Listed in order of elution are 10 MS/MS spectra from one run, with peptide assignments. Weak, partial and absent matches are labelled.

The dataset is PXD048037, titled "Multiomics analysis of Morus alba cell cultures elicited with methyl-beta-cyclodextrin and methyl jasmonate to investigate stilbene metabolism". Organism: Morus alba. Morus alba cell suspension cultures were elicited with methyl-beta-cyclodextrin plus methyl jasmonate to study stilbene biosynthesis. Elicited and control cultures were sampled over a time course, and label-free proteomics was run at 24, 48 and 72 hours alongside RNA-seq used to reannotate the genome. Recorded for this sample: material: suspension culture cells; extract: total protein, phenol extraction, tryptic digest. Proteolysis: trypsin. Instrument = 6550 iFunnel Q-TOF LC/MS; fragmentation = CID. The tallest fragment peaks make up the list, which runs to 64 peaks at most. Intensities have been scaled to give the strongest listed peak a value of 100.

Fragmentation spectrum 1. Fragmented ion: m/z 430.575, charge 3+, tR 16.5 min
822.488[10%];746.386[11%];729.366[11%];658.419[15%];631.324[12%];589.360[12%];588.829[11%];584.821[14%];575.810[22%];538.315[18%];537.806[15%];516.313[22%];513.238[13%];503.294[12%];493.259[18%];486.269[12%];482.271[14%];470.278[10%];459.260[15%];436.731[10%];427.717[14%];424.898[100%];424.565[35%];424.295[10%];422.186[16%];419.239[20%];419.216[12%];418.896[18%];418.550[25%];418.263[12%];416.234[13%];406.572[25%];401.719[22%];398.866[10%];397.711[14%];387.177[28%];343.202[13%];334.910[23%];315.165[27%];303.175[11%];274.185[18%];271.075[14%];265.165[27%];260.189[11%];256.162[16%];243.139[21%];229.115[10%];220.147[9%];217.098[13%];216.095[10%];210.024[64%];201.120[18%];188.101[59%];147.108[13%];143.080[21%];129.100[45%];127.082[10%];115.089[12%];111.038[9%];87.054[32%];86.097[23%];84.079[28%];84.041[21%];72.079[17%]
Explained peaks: 418.263 -> y4 | 589.360 -> y5 | 537.806 -> y9^2 | 216.095 -> b2 | 493.259 -> b8^2 | 129.100 -> y1-H2O | 201.120 -> y4-NH3^2 | 427.717 -> b7-H2O^2 | 87.054 -> a1 | 188.101 -> a2 | 424.565 -> precursor-H2O^3 | 424.898 -> precursor-NH3^3 | 84.079 -> Imm-K-NH3 | 86.097 -> Imm-L/I
Best match: NTIKDEK[+43.0058]IASK (0.30)
Precursor neutral mass: 1288.703 Da

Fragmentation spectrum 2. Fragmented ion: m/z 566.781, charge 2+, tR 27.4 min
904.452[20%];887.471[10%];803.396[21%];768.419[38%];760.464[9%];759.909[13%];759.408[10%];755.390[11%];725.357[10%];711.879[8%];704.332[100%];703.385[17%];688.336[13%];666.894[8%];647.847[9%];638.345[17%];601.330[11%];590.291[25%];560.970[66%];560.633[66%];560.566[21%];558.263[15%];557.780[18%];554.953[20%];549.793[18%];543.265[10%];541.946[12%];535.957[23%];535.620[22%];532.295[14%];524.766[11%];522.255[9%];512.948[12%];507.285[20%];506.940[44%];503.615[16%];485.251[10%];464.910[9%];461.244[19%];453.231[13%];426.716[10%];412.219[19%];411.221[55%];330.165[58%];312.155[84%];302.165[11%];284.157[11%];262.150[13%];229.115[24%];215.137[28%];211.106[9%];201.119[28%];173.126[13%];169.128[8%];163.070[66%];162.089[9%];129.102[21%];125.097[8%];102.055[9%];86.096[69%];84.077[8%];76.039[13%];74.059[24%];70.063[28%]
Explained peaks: 262.150 -> y2 | 461.244 -> y4 | 590.291 -> y5 | 704.332 -> y6 | 803.396 -> y7 | 904.452 -> y8 | 229.115 -> b2 | 330.165 -> b3 | 211.106 -> b2-H2O | 312.155 -> b3-H2O | 411.221 -> b4-H2O | 725.357 -> b7-H2O | 302.165 -> a3 | 557.780 -> precursor-H2O^2 | 558.263 -> precursor-NH3^2 | 74.059 -> Imm-T | 86.096 -> Imm-L/I | 102.055 -> Imm-E
Best match: [+27.9949]-SITVNEAQSR (0.80); alternatively S[+27.9949]ITVNEAQSR (0.05)
Precursor neutral mass: 1131.547 Da

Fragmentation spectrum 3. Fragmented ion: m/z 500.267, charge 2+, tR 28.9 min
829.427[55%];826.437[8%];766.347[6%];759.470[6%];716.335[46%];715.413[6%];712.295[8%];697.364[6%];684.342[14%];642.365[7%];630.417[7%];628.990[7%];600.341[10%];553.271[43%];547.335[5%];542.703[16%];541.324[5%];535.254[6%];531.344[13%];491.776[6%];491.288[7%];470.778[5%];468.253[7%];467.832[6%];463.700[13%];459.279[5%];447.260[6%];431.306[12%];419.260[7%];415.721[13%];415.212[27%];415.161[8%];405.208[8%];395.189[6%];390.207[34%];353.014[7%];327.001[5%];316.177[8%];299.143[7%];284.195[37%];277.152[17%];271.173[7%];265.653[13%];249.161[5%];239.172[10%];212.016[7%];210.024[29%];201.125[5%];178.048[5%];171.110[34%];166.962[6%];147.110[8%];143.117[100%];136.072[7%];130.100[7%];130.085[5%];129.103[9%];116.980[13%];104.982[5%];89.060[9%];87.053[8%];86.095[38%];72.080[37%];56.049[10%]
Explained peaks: 390.207 -> y3 | 553.271 -> y4 | 716.335 -> y5 | 829.427 -> y6 | 415.212 -> y6^2 | 171.110 -> b2 | 284.195 -> b3 | 447.260 -> b4 | 697.364 -> b6 | 535.254 -> y4-H2O | 143.117 -> a2 | 249.161 -> internal-LY-CO | 277.152 -> internal-LY | 72.080 -> Imm-V | 86.095 -> Imm-L/I
Best match: AVLYYSQR (0.95)
Mods: none
Chemical formula: C46H70N12O13
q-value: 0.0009
Precursor neutral mass: 998.519 Da

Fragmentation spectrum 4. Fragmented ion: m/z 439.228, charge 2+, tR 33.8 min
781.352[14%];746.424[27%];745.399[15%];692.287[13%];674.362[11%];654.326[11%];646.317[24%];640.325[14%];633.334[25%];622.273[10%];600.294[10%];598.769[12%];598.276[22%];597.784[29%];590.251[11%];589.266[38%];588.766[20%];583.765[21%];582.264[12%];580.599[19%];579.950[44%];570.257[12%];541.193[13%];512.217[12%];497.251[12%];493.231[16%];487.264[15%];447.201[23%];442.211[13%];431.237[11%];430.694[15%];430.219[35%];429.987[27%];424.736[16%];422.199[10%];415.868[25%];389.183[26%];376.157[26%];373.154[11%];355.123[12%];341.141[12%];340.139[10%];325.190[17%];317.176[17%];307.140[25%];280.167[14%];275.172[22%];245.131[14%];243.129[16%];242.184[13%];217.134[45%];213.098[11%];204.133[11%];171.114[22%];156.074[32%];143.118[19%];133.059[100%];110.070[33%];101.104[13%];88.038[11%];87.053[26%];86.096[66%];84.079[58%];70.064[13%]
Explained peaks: 133.059 -> y1 | 389.183 -> y4 | 171.114 -> b2 | 674.362 -> b6 | 745.399 -> b7 | 325.190 -> b3-NH3 | 143.118 -> a2 | 430.219 -> precursor-H2O^2 | 86.096 -> Imm-L/I
Best match: GIK[+43.0058]FANAN (0.85)
Mods: carbamylation on K3
Chemical formula: C38H60N12O12
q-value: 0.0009
Precursor neutral mass: 876.441 Da

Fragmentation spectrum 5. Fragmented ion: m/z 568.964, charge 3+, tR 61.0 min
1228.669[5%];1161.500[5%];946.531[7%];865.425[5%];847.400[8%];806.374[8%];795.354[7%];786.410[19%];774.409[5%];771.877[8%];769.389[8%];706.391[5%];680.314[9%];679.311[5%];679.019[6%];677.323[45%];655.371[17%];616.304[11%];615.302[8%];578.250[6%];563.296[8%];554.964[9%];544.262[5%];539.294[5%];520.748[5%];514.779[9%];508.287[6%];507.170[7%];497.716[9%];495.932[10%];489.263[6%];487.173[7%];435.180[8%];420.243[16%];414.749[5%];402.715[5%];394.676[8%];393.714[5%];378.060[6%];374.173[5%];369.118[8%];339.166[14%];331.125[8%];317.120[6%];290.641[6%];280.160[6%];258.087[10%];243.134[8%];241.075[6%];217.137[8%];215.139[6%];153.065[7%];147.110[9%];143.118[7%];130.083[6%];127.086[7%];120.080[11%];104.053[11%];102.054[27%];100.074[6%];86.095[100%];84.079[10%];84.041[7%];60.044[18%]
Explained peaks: 147.110 -> y1 | 420.243 -> y4 | 290.641 -> y5^2 | 677.323 -> y6 | 339.166 -> y6^2 | 806.374 -> y7 | 655.371 -> b6 | 786.410 -> b7 | 393.714 -> b7^2 | 514.779 -> b9^2 | 563.296 -> b10^2 | 394.676 -> y7-H2O^2 | 1161.500 -> y10-H2O | 769.389 -> b7-NH3 | 215.139 -> internal-LE-CO | 243.134 -> internal-LE | 258.087 -> internal-PC[+57.0215] | 374.173 -> internal-LEM | 60.044 -> Imm-S | 84.079 -> Imm-K-NH3 | 86.095 -> Imm-L/I | 102.054 -> Imm-E | 104.053 -> Imm-M
Best match: [+43.0058]-VAAKLEMLEPC[+57.0215]SSVK (0.65); alternatively VAAK[+43.0058]LEMLEPC[+57.0215]SSVK (0.15)
Precursor neutral mass: 1703.870 Da

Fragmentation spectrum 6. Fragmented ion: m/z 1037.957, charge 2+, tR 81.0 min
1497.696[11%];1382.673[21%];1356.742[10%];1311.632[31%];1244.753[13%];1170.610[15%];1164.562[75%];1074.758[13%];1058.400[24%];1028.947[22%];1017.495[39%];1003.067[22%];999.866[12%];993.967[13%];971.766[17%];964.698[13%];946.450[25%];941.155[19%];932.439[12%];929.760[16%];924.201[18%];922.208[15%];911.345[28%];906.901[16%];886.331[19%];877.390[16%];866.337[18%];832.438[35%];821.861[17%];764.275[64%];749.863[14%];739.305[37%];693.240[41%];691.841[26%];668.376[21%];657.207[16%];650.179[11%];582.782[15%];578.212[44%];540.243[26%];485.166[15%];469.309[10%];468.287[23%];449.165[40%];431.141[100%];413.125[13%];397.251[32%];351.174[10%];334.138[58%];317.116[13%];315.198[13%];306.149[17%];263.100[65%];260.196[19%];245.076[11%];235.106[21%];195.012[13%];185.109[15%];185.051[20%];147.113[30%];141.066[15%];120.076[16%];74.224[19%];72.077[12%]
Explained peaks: 147.113 -> y1 | 260.196 -> y2 | 397.251 -> y3 | 468.287 -> y4 | 668.376 -> y6 | 946.450 -> y8 | 1017.495 -> y9 | 1164.562 -> y10 | 582.782 -> y10^2 | 1311.632 -> y11 | 1382.673 -> y12 | 691.841 -> y12^2 | 1497.696 -> y13 | 906.901 -> y16^2 | 263.100 -> b2 | 334.138 -> b3 | 449.165 -> b4 | 578.212 -> b5 | 693.240 -> b6 | 764.275 -> b7 | 911.345 -> b8 | 1058.400 -> b9 | 235.106 -> a2 | 306.149 -> a3 | 1028.947 -> precursor-H2O^2 | 245.076 -> internal-DE | 431.141 -> internal-ADED
Best match: [+27.9949]-YAADEDAFFADYAEAHLK (0.90)
Mods: formylation on the N-terminus
Chemical formula: C95H127N21O32
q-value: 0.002
Precursor neutral mass: 2073.899 Da

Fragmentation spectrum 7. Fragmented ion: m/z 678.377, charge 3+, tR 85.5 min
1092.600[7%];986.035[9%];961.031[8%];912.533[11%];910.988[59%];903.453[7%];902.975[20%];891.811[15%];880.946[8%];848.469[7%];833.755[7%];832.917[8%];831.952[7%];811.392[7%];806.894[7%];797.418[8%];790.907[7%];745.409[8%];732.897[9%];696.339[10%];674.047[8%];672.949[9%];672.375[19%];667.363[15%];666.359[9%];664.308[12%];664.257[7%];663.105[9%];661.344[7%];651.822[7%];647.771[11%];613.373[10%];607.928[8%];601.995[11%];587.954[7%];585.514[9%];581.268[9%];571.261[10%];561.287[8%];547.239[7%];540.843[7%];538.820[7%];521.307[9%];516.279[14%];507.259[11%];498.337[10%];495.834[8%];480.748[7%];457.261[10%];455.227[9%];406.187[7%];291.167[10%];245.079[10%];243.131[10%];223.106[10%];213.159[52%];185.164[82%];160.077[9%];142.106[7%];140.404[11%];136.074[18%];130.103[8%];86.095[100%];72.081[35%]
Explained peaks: 498.337 -> y4 | 613.373 -> y5 | 912.533 -> y7 | 831.952 -> y14^2 | 910.988 -> y16^2 | 213.159 -> b2 | 455.227 -> b9^2 | 902.975 -> b16^2 | 185.164 -> a2 | 672.375 -> precursor-H2O^3 | 72.081 -> Imm-V | 86.095 -> Imm-L/I
Best match: LVTGGTENHLVLWDLRPL (0.65)
Precursor neutral mass: 2032.109 Da

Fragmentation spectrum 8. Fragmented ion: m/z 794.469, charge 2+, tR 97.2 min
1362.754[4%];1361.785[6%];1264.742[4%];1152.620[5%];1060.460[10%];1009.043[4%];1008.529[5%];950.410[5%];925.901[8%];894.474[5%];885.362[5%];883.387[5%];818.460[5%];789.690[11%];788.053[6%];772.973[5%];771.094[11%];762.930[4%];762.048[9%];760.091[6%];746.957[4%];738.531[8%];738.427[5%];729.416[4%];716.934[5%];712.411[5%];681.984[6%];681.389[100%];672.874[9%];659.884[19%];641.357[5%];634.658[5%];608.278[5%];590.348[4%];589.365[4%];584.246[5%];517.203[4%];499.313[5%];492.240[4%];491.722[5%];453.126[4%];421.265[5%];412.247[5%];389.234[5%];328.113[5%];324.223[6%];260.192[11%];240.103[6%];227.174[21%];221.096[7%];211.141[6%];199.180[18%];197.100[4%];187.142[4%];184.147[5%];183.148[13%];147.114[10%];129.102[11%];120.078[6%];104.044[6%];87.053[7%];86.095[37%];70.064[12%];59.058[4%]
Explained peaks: none
Best match: no reliable match
Precursor neutral mass: 1586.923 Da

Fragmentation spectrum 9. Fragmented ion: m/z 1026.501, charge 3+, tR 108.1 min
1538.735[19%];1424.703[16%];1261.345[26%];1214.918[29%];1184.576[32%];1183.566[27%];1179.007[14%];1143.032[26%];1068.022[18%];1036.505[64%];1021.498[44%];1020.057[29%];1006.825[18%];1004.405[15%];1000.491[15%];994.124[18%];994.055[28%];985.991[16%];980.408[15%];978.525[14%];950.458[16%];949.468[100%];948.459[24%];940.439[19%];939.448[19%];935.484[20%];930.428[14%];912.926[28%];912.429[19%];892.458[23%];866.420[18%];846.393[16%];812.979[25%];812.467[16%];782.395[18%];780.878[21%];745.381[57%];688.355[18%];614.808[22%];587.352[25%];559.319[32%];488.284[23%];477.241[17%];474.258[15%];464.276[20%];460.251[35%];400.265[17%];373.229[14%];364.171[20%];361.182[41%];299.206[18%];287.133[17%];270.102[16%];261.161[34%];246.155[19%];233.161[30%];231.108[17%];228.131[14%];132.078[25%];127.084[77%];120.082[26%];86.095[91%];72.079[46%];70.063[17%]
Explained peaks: 246.155 -> y2 | 361.182 -> y3 | 460.251 -> y4 | 559.319 -> y5 | 688.355 -> y6 | 745.381 -> y7 | 892.458 -> y8 | 949.468 -> y9 | 1036.505 -> y10 | 1183.566 -> y11 | 261.161 -> b2 | 587.352 -> b6 | 912.429 -> b17^2 | 1021.498 -> b19^2 | 939.448 -> b18-NH3^2 | 233.161 -> a2 | 228.131 -> internal-GGL | 287.133 -> internal-K[+43.0058]D | 72.079 -> Imm-V | 86.095 -> Imm-L/I | 120.082 -> Imm-F | 912.926 -> b17^2 iso1 | 1184.576 -> y11 iso1
Best match: LFVGGLSFGTDDQSLK[+43.0058]DAFSGFGEVVDAR (0.40)
Precursor neutral mass: 3076.481 Da

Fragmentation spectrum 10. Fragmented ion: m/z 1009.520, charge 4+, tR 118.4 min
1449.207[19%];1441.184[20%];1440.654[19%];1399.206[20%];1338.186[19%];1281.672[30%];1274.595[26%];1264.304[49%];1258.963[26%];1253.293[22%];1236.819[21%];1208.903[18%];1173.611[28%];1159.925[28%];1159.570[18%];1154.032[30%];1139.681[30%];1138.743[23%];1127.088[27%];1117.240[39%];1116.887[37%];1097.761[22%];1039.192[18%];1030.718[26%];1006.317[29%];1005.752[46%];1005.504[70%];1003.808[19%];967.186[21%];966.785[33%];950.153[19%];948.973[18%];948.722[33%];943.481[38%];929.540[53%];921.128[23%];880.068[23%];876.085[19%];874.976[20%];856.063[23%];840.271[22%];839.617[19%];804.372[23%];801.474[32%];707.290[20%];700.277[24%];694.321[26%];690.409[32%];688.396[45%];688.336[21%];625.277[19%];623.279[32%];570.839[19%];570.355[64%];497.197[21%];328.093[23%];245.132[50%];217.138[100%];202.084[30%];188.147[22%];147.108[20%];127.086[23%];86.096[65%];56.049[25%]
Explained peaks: 688.396 -> y6 | 801.474 -> y7 | 929.540 -> y8 | 1139.681 -> y10 | 874.976 -> y16^2 | 1173.611 -> y22^2 | 1116.887 -> y31^3 | 1159.570 -> y32^3 | 1264.304 -> y36^3 | 245.132 -> b2 | 217.138 -> a2 | 202.084 -> internal-GSG | 86.096 -> Imm-L/I
Best match: MIGSGLQGVDFYAINTDAQALVHSAAENPLQIGELLTR + a sodium ion in place of a proton (+21.982 Da) (site open) (0.40)
Precursor neutral mass: 4034.051 Da